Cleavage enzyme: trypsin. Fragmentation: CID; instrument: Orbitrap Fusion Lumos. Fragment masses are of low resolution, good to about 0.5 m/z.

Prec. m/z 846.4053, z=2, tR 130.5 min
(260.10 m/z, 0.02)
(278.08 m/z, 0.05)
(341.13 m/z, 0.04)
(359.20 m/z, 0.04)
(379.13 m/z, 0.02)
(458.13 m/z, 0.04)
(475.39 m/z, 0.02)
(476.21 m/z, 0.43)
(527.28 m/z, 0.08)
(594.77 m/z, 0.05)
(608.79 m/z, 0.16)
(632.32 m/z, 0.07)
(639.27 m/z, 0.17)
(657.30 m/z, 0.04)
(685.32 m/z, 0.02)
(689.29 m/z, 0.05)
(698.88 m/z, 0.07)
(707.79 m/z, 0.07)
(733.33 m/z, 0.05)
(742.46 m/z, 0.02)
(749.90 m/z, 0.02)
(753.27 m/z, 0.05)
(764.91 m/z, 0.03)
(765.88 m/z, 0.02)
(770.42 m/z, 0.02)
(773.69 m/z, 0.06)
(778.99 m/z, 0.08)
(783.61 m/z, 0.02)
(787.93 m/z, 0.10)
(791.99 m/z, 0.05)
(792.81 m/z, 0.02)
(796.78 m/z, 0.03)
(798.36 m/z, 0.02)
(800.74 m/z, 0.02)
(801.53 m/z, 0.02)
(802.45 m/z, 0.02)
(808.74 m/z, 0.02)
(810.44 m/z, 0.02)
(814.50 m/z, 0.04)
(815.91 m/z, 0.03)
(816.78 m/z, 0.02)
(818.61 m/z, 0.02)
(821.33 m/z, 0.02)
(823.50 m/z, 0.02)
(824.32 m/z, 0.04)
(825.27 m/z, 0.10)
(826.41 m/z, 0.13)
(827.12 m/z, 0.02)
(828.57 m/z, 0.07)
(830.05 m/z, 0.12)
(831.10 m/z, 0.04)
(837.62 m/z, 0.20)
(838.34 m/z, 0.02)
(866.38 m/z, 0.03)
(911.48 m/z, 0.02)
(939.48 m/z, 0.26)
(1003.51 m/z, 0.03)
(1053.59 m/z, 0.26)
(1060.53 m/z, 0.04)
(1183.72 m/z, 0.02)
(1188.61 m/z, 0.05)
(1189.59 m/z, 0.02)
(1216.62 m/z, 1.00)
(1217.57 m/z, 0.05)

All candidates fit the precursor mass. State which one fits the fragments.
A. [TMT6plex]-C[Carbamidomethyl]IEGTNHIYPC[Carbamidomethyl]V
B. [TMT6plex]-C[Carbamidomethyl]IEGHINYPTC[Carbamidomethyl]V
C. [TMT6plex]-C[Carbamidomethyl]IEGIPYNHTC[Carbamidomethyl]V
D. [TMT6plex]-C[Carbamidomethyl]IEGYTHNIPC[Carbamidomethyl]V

Candidate B. Matched b and y ions by option: 8 for A, 20 for B, 11 for C and 8 for D.

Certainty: very high, 99%
Peak annotations: y2-H2O = 260.10, y2 = 278.08, y3 = 379.13, y4-H2O = 458.13, y4 = 476.21, b8²⁺ = 608.79, b3 = 632.32, y5 = 639.27, b4 = 689.29, y6 = 753.27, b11-H2O²⁺ = 778.99, b11²⁺ = 787.93, a5 = 798.36, b5 = 826.41, parent-H2O²⁺ = 837.62, y7 = 866.38, a6 = 911.48, b6 = 939.48, y8 = 1003.51, b7 = 1053.59, y9 = 1060.53, a8 = 1188.61, b8 = 1216.62, b8 isotope = 1217.57